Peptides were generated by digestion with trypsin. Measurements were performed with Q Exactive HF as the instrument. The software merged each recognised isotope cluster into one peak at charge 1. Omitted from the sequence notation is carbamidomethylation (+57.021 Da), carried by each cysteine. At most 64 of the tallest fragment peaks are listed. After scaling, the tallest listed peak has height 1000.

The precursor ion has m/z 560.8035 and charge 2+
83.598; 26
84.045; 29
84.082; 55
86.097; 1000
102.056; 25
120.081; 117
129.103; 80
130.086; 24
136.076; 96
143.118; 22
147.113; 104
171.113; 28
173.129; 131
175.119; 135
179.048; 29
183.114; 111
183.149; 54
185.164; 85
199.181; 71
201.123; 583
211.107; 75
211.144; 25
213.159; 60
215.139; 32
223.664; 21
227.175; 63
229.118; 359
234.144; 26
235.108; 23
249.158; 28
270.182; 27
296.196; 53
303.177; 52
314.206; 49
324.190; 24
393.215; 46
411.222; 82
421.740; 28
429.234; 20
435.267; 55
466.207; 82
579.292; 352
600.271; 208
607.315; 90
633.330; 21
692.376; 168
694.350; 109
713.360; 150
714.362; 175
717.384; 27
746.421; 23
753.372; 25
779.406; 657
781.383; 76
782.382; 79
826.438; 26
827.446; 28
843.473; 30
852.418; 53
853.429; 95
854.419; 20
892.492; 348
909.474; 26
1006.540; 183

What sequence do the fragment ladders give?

In neutral form, the 2+ precursor at m/z 560.8035 has a mass of 1119.592 Da.

With water plus a proton (19.018) as the starting point, the y ladder from the C-terminus reads:
y1 175.119: +156.101 = R
y2 303.177: +128.058 = Q
y3 466.207: +163.030 = M(+31.99)
y4 579.292: +113.085 = L/I
y5 692.376: +113.084 = L/I
y6 779.406: +87.030 = S
y7 892.492: +113.086 = L/I
End of the y ladder to MH+: 228.11 = possibly D + L/I, or E + V, or M + P (order not shown)

b ions, from the N-terminus, starting at a proton (1.007):
b2 229.118: +228.111 = possibly D + L/I, or E + V, or M + P (order not shown)
b4 429.234: +200.116 = possibly L/I + S, or T + V (order not shown)

From these steps alone: <228.111>LSLLM(diox)QR. Mass does not tell L from I, so L stands for either.

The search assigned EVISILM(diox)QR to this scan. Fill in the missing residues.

228.111 Da is EV, whose residues add up to 228.111.
The peptide's calculated mass is 1119.596 Da.

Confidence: high
What each peak is: Imm-L/I 86.097, y6 779.406, a2 201.123, b2 229.118, y4 579.292, y7 892.492, y5 692.376, y1 175.119, internal VI-28 185.164, b4-18 411.222, y3 466.207, b2-18 211.107, internal IL-28 199.181, internal IL 227.175, internal VI 213.159, y2 303.177, a3 314.206, Imm-E-18 84.045, a1 102.056, b3-18 324.190, b4 429.234